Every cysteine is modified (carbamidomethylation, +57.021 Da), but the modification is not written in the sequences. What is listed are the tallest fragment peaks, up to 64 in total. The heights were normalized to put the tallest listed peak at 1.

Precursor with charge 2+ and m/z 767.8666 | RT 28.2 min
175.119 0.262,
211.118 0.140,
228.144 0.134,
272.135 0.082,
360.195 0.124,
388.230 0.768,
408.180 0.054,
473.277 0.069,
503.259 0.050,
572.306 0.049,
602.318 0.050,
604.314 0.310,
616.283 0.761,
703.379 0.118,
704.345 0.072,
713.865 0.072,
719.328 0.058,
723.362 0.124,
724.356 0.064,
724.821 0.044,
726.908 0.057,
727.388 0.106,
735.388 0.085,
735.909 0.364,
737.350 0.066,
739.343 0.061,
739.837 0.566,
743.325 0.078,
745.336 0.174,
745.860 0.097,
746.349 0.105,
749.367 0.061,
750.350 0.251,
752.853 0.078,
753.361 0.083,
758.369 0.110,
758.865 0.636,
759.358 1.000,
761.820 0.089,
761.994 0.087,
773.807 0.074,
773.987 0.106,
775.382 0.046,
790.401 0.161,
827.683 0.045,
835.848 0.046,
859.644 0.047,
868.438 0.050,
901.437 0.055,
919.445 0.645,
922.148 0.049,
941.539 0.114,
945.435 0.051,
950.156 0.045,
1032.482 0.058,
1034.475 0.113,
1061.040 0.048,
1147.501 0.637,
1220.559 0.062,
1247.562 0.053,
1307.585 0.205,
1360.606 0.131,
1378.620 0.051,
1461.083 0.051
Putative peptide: ARSWDESLSDVNR
Probability: 99%
Competing matches: none in contention
Molecular formula: C63H99N21O24 | Calculated mass: 1533.7172 Da | Explained intensity: 59% | Precursor neutral mass: 1533.719 Da
Ions assigned: 175.119 (y1), 388.230 (y3), 503.259 (y4), 703.379 (y6), 790.401 (y7), 919.445 (y8), 1034.475 (y9), 1220.559 (y10), 1307.585 (y11), 228.144 (b2), 616.283 (b5), 745.336 (b6), 945.435 (b8), 1032.482 (b9), 1147.501 (b10), 1360.606 (b12), 272.135 (y2-NH3), 901.437 (y8-H2O), 211.118 (b2-NH3), 758.865 (prec-H2O²⁺), 759.358 (prec-NH3²⁺)

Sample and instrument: Experimental condition: run type: standard. Ion dissociation was performed by HCD. Source: synthetic peptides.